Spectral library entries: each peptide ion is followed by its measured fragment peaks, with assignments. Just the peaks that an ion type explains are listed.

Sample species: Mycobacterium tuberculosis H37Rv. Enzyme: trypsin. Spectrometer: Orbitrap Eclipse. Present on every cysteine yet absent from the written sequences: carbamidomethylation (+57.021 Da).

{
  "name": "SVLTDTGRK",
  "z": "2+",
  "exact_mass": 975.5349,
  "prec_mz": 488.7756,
  "peak_list": {"790.444": [807, "y7"], "677.361": [720, "y6"], "576.310": [297, "y5"], "231.149": [190, "y4^2+"], "187.108": [220, "b2"], "159.113": [991, "a2"], "147.113": [253, "y1"], "130.086": [184, "y1-NH3"], "129.102": [999, "y1-H2O"]}
}
Reliability: 0.99